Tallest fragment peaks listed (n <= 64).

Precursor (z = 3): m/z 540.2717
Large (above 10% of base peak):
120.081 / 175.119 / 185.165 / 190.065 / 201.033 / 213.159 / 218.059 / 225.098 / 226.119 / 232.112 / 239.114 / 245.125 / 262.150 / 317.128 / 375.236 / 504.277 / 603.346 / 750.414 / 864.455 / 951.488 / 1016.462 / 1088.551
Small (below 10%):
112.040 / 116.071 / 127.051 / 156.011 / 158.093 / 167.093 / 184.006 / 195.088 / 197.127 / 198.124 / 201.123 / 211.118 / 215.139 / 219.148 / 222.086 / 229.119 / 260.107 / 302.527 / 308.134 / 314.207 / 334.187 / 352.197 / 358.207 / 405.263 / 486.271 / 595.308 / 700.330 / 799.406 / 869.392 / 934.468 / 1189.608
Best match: GC[Carbamidomethyl]VLTHSNFVELSR
How sure: 0.99
Alternative assignments: none close
Modifications: carbamidomethylation on C2 | Calculated mass: 1617.7933 Da | Error: -0.0 ppm | Explained intensity: 82% | Cleavages seen: 11 of 13 | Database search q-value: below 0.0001 | Precursor neutral mass: 1617.793 Da | Stretches of unproven order: G1-C2, L4-T5
Peaks accounted for: 120.081 is F immonium; 158.093 is y1-NH3; 175.119 is y1; 185.165 is internal-VL-CO; 190.065 is a2; 197.127 is internal-LT-H2O; 201.123 is internal-LS; 211.118 is internal-TH-CO; 213.159 is internal-VL; 215.139 is internal-LT; 218.059 is b2; 225.098 is internal-HS; 229.119 is internal-VE; 232.112 is internal-C[Carbamidomethyl]V-CO; 239.114 is internal-TH; 245.125 is y2-NH3; 260.107 is internal-C[Carbamidomethyl]V; 262.150 is y2; 314.207 is internal-VLT; 317.128 is b3; 334.187 is internal-LTH-H2O; 352.197 is internal-LTH; 358.207 is y3-NH3; 375.236 is y3; 486.271 is y4-H2O; 504.277 is y4; 603.346 is y5; 750.414 is y6; 864.455 is y7; 869.392 is b8; 934.468 is y8-NH3; 951.488 is y8; 1016.462 is b9; 1088.551 is y9

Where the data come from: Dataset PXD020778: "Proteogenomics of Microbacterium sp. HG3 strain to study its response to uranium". Sample organism: Microbacterium sp. Conditions of this sample: strain: HG3. The digestion used trypsin. The instrument was Q Exactive HF.